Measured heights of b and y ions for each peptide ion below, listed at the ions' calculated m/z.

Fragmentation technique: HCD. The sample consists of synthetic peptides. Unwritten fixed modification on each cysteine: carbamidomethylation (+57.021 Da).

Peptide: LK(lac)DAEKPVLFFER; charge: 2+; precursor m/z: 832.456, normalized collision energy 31
(175.1190) 77 y1
(314.2074) 58 b2
(429.2344) 43 b3
(451.2299) 7 y3
(500.2715) 31 b4
(598.2984) 20 y4
(618.3428) 7 y10++
(629.3141) 7 b5
(675.8563) 18 y11++
(711.3824) 9 y5
(745.4005) 4 b12++
(757.4091) 5 b6
(775.9143) 15 y12++
(810.4509) 4 y6
(907.5036) 100 y7
(953.5302) 4 b8
(1035.5986) 21 y8
(1164.6411) 9 y9
(1235.6783) 20 y10
(1350.7052) 44 y11
(1360.7511) 1 b11

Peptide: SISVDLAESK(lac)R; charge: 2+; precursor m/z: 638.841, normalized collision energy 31
(175.1190) 21 y1
(201.1234) 76 b2
(288.1554) 25 b3
(375.2350) 1 y2
(387.2238) 3 b4
(462.2671) 20 y3
(502.2508) 10 b5
(591.3097) 32 y4
(662.3468) 60 y5
(775.4308) 45 y6
(890.4578) 79 y7
(989.5262) 14 y8
(1076.5582) 100 y9

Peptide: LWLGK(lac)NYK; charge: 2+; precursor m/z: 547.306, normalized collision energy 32
(147.1128) 11 y1
(300.1707) 50 b2
(310.1761) 5 y2
(397.7240) 3 y6++
(413.2547) 2 b3
(424.2191) 11 y3
(490.7636) 2 y7++
(624.3351) 5 y4
(670.3923) 1 b5
(681.3566) 45 y5
(794.4407) 100 y6
(980.5200) 13 y7

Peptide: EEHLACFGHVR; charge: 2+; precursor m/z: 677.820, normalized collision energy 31
(175.1190) 78 y1
(274.1874) 11 y2
(308.1717) 4 y5++
(388.1870) 13 y6++
(396.1514) 58 b3
(411.2463) 3 y3
(468.2677) 16 y4
(509.2354) 22 b4
(548.7771) 21 y9++
(580.2725) 37 b5
(613.2984) 9 y10++
(775.3668) 9 y6
(846.4039) 100 y7
(944.3931) 2 b8
(959.4880) 31 y8
(1081.4520) 9 b9
(1096.5469) 9 y9
(1225.5895) 4 y10

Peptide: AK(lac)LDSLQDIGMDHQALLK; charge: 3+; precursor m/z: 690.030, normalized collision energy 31
(147.1128) 25 y1
(187.1441) 1 y3++
(260.1969) 17 y2
(272.1605) 100 b2
(294.1554) 1 b5++
(350.6974) 1 b6++
(355.2214) 3 y6++
(373.2809) 8 y3
(385.2445) 12 b3
(412.7349) 1 y7++
(414.7267) 1 b7++
(444.3181) 7 y4
(472.2402) 4 b8++
(478.2551) 2 y8++
(500.2715) 2 b4
(506.7658) 7 y9++
(557.2930) 3 b10++
(563.3079) 7 y10++
(572.3766) 6 y5
(587.3035) 4 b5
(620.8214) 2 y11++
(680.3267) 1 b12++
(684.8506) 3 y12++
(700.3876) 3 b6
(709.4355) 7 y6
(741.3927) 4 y13++
(784.9087) 6 y14++
(824.4625) 8 y7
(842.4222) 17 y15++
(848.4040) 1 b15++
(898.9642) 16 y16++
(955.5030) 6 y8
(961.4880) 1 b17++
(999.0222) 1 y17++
(1012.5244) 45 y9
(1113.5786) 1 b10
(1125.6085) 11 y10
(1240.6354) 18 y11
(1244.6191) 1 b11
(1368.6940) 5 y12

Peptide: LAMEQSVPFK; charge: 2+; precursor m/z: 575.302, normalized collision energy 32
(147.1128) 27 y1
(185.1284) 49 b2
(294.1812) 10 y2
(316.1689) 7 b3
(391.2340) 100 y3
(417.7214) 1 y7++
(445.2115) 6 b4
(483.2417) 2 y8++
(490.3024) 7 y4
(518.7603) 2 y9++
(573.2701) 1 b5
(577.3344) 12 y5
(660.3021) 3 b6
(705.3930) 18 y6
(834.4356) 39 y7
(965.4761) 13 y8
(1036.5132) 6 y9

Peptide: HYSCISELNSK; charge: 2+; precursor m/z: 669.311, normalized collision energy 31
(147.1128) 20 y1
(234.1448) 41 y2
(301.1295) 100 b2
(331.1418) 23 b5++
(348.1878) 24 y3
(374.6578) 3 b6++
(388.1616) 6 b3
(461.2718) 14 y4
(519.2502) 3 y9++
(548.1922) 8 b4
(590.3144) 4 y5
(600.7819) 2 y10++
(661.2762) 20 b5
(677.3464) 18 y6
(748.3083) 3 b6
(790.4305) 6 y7
(877.3509) 15 b7
(950.4612) 12 y8
(990.4349) 12 b8
(1037.4932) 74 y9
(1104.4779) 11 b9
(1191.5099) 3 b10
(1200.5565) 28 y10

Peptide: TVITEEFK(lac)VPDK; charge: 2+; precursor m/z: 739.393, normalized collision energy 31
(147.1128) 17 y1
(201.1234) 100 b2
(262.1397) 7 y2
(314.2074) 18 b3
(359.1925) 94 y3
(403.2263) 4 y6++
(415.2551) 6 b4
(458.2609) 21 y4
(532.2689) 2 y8++
(582.7928) 2 y9++
(658.3770) 12 y5
(666.3401) 1 b11++
(673.3403) 3 b6
(805.4454) 14 y6
(820.4087) 6 b7
(934.4880) 26 y7
(1020.5248) 1 b8
(1063.5306) 21 y8
(1164.5782) 34 y9
(1277.6624) 18 y10
(1376.7307) 1 y11

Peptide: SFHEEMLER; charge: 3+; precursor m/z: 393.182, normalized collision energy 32
(175.1190) 100 y1
(186.5870) 2 b3++
(209.1264) 15 y3++
(251.1082) 5 b4++
(304.1616) 85 y2
(315.6295) 2 b5++
(372.1666) 15 b3
(417.2456) 98 y3
(472.2187) 20 y7++
(501.2092) 16 b4
(502.2131) 6 b8++
(545.7529) 3 y8++
(548.2861) 20 y4
(630.2518) 35 b5
(677.3287) 8 y5
(761.2923) 9 b6
(806.3713) 13 y6

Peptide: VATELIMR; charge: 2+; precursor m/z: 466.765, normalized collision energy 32
(171.1128) 64 b2
(175.1190) 51 y1
(266.6674) 2 y4++
(306.1594) 20 y2
(381.7126) 2 y6++
(401.2031) 4 b4
(419.2435) 39 y3
(514.2871) 2 b5
(532.3276) 58 y4
(661.3702) 34 y5
(762.4178) 100 y6
(833.4550) 53 y7

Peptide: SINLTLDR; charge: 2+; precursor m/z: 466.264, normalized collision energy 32
(175.1190) 45 y1
(201.1234) 21 b2
(290.1459) 3 y2
(309.1845) 1 y5++
(315.1663) 57 b3
(403.2299) 21 y3
(428.2504) 24 b4
(504.2776) 40 y4
(617.3617) 100 y5
(731.4046) 60 y6

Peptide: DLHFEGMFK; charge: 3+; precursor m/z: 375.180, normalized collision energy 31
(147.1128) 68 y1
(147.5943) 9 y2++
(183.5922) 1 b3++
(213.1145) 8 y3++
(229.1183) 4 b2
(241.6252) 3 y4++
(294.1812) 100 y2
(321.6477) 2 b5++
(366.1772) 46 b3
(379.6807) 1 y6++
(425.2217) 24 y3
(448.2102) 49 y7++
(482.2432) 52 y4
(504.7522) 9 y8++
(513.2456) 6 b4
(611.2858) 4 y5
(642.2882) 8 b5
(699.3097) 15 b6
(758.3542) 14 y6
(830.3502) 1 b7
(895.4131) 1 y7